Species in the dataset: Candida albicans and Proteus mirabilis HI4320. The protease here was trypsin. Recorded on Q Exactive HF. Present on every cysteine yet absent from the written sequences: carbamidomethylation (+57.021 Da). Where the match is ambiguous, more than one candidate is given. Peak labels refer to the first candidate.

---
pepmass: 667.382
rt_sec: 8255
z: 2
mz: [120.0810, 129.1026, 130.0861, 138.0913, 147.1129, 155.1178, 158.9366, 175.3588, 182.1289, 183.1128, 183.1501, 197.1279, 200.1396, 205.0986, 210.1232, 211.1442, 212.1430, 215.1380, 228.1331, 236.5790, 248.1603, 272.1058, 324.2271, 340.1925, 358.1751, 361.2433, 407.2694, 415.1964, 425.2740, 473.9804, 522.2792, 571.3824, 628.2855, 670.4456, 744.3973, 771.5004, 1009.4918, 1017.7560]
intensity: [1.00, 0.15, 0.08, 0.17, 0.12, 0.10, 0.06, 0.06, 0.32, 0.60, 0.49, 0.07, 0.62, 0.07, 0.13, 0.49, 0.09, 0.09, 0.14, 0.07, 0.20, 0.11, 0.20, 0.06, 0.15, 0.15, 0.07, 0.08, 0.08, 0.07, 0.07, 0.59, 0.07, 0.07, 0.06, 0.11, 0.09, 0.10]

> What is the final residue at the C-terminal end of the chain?
Lysine, written K.

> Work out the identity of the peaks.
y1 +K 147.1129, y2 +T 248.1603, y3 +I 361.2433, y5 +PL 571.3824, y6 +V 670.4456, y7 +T 771.5004, b2 +QV 228.1331, y1-H2O 129.1026, y1-NH3 130.0861, b2-H2O 210.1232, b3-NH3 358.1751, b4-NH3 415.1964, a2 200.1396, int(PL-CO) 183.1501, int(VP) 197.1279, int(FG) 205.0986, int(PL) 211.1442, int(IT) 215.1380, int(PLI) 324.2271, int(PLIT) 425.2740, imm(F) 120.0810

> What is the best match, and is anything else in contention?
QVFGMTVPLITK [0.99]

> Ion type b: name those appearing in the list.
b2.